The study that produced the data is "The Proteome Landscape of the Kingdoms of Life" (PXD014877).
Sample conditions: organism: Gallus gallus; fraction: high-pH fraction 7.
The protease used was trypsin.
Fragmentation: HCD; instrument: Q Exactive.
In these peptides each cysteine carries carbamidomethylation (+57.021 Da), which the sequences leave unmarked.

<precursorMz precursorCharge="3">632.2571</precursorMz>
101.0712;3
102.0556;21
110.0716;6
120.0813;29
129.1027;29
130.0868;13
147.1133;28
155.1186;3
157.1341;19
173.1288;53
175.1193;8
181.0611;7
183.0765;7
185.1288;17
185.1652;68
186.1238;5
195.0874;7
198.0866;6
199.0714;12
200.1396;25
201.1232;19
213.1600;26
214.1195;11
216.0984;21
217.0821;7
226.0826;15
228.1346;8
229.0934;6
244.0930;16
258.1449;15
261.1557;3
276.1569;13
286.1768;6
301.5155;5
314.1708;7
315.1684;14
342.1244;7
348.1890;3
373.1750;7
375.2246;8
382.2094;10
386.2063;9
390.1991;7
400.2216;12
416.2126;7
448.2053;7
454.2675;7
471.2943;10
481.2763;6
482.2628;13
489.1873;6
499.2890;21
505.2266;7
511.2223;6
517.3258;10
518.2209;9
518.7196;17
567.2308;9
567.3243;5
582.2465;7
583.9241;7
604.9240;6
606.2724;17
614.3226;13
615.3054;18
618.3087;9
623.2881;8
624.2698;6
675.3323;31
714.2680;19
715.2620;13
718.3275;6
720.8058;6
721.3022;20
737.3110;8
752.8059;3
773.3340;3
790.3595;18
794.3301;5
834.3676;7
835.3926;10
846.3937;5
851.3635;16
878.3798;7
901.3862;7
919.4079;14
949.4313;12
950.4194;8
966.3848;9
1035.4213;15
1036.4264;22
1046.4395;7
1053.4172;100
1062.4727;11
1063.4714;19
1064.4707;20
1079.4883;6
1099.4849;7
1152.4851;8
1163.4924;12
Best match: ENFGHM[+15.9949]PM[+15.9949]EDGGGEVEK (prob. 99%)
Chemical formula: C77H115N21O31S2 | Monoisotopic mass: 1893.7509 Da | Share of listed intensity explained: 27% | From protein: Aldose 1-epimerase (GALM, A0A8V0YZL3) | Location: 7-23 | Organism: Gallus gallus | Residues whose order the peaks leave open: E1-N2, G4-M6, P7-M8, G12-E14
Identified fragments: y1+ = 147.1133, y2+ = 276.1569, y3+ = 375.2246, y6+ = 618.3087, y7+ = 675.3323, y8+ = 790.3595, y9+ = 919.4079, y11+ = 1163.4924, y11++ = 582.2465, y14++ = 752.8059, b2+ = 244.0930, y1-H2O+ = 129.1027, y1-NH3+ = 130.0868, y2-H2O+ = 258.1449, y8-NH3+ = 773.3340, y9-H2O+ = 901.3862, y14-CH4SO++ = 720.8058, b2-H2O+ = 226.0826, b5-H2O+ = 567.2308, b6-H2O+ = 714.2680, a1+ = 102.0556, a2+ = 216.0984, internal GHM[+15.9949] = 342.1244, imm(H) = 110.0716, imm(F) = 120.0813